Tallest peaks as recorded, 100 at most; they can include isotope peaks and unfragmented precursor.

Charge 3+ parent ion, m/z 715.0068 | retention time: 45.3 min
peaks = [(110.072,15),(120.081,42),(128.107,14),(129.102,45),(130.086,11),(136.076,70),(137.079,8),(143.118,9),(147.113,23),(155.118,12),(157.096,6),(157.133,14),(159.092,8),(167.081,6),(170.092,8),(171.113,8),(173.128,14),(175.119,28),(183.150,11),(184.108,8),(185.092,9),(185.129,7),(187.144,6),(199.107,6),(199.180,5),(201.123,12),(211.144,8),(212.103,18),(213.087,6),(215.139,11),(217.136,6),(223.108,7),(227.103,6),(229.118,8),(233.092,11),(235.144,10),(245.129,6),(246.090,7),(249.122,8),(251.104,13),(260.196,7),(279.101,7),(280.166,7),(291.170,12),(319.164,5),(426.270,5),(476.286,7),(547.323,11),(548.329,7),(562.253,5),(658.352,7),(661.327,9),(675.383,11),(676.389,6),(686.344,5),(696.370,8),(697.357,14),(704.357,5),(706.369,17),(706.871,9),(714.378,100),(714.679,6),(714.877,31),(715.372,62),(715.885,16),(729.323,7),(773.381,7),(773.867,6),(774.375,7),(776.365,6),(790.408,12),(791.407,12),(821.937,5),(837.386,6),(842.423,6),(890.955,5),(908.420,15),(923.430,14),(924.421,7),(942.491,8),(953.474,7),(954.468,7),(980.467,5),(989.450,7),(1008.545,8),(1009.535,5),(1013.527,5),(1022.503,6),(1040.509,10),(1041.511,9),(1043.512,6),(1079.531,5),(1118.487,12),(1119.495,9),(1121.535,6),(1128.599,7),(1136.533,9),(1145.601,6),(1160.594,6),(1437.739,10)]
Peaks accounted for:
y1 175.119
y5 562.253
y6 661.327
y7 776.365
y8 923.430
y9 1022.503
y10 1079.531
y11 1136.533
b9 837.386
b10 908.420
b13 1121.535
imm(F) 120.081
Leading candidate: RGTGGVDTAAVGGVFDVSNADR with a sodium ion in place of a proton (+21.982 Da); the site is not settled (prob. 40%)

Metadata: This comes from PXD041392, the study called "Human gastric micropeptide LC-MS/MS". The analysed material came from Homo sapiens. Sample details: extract: 3-10 kDa ultrafiltration fraction. The proteins were cleaved with trypsin. The measurements used Orbitrap Fusion Lumos as the mass spectrometer and HCD for fragmentation.